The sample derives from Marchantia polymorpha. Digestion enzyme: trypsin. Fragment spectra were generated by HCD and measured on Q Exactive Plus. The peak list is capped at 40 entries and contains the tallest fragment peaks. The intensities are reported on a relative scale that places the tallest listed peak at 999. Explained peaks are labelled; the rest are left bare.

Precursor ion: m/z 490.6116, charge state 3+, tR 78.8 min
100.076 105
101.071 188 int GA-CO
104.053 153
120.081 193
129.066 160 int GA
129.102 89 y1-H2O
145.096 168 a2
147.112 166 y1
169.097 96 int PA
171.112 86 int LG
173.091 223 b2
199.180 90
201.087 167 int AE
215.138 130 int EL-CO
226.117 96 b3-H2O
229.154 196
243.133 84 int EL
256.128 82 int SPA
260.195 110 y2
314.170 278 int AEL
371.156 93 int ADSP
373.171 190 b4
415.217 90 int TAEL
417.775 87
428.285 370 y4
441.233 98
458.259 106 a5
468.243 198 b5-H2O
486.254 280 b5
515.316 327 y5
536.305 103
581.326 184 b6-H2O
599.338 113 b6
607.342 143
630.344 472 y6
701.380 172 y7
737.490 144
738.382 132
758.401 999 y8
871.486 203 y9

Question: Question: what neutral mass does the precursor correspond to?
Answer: With 1.00728 as the proton mass, (m/z − 1.00728) × 3 = 1468.813 Da.

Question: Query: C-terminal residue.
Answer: Lysine, symbol K.

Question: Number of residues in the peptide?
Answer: 15 residues in total.

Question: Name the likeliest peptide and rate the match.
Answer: ATAELLLGADSPAIK
Est. probability: 0.99

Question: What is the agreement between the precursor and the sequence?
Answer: The error is -0.5 ppm relative to the theoretical m/z of 490.6118.

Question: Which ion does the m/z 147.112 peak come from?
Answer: What appears at m/z 147.112 is y1, namely the last residue (K), charge 1+.